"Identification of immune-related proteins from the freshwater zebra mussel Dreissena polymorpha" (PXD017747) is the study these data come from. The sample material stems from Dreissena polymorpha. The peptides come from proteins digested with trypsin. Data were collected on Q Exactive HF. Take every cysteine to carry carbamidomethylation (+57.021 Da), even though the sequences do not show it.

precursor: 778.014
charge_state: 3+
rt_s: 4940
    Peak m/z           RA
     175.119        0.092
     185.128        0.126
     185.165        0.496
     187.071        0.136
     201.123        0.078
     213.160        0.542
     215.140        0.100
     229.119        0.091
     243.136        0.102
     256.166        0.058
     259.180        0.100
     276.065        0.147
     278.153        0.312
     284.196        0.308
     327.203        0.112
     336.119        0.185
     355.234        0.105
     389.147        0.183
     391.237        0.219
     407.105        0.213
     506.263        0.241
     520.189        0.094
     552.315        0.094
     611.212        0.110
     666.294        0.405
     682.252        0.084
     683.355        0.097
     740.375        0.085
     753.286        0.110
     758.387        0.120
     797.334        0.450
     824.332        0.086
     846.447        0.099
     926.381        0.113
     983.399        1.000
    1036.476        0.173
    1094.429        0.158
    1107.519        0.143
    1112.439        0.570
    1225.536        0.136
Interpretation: VLAAAGSMGYDALEGEMCDLMK
Conf.: 99%
Other candidates: none found
PTMs: only the fixed ones | Elemental formula: C97H158N24O34S4 | Bond coverage: 14 of 21 | Protein match: Heat shock protein 60 (DPMN_062056, A0A9D4HIY9) | Location: 499-520 | Measured neutral mass: 2331.020 Da | Order not shown by the fragments: V1-L2, A5-G9, Y10-D11, M21-K22
Fragment ions: 185.128 (int. LA), 185.165 (a2), 187.071 (int. DA), 201.123 (int. DL-CO), 213.160 (b2), 215.140 (int. LE-CO), 229.119 (int. DL), 243.136 (int. LE), 256.166 (int. LAA), 276.065 (int. CD), 278.153 (y2), 284.196 (b3), 327.203 (int. LAAA), 336.119 (int. GYD), 355.234 (b4), 389.147 (int. CDL), 391.237 (y3), 407.105 (int. MCD), 506.263 (y4), 520.189 (int. MCDL), 552.315 (b7-H2O), 666.294 (y5), 683.355 (b8-H2O), 740.375 (b9-H2O), 758.387 (b9), 797.334 (y6), 926.381 (y7), 983.399 (y8), 1036.476 (b11), 1094.429 (y9-H2O), 1107.519 (b12), 1112.439 (y9), 1225.536 (y10)